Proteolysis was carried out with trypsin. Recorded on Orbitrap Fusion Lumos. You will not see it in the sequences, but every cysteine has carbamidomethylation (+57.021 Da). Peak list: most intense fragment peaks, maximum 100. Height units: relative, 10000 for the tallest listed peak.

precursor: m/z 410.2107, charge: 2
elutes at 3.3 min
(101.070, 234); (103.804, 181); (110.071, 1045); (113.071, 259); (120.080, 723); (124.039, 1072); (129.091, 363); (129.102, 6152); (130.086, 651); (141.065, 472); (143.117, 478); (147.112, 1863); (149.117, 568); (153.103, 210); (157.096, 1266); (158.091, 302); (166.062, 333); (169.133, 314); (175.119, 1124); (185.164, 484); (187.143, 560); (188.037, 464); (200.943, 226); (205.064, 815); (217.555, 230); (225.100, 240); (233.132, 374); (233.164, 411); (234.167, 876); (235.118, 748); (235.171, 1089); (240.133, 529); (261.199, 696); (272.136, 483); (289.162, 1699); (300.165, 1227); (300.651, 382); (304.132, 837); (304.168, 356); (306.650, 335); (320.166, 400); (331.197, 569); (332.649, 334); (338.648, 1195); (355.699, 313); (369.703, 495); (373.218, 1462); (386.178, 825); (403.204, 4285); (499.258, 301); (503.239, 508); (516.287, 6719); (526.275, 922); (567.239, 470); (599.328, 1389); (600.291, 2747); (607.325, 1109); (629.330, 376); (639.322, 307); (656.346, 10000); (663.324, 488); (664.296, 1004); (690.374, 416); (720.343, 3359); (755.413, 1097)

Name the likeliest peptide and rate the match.
VGM[Oxidation]LNGGR (almost certain)

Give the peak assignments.
129.10 [a2]; 157.10 [b2]; 158.09 [y1-NH3]; 175.12 [y1]; 240.13 [b3-CH4SO]; 272.14 [y3-NH3]; 289.16 [y3]; 304.13 [b3]; 386.18 [y4-NH3]; 403.20 [y4]; 499.26 [y5-NH3]; 516.29 [y5]; 599.33 [y6-CH4SO]; 656.35 [y7-CH4SO]; 663.32 [y6]; 720.34 [y7]

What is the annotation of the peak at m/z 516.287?
Assignment for m/z 516.287: y5, i.e. the last 5 residues (LNGGR), charge 1+.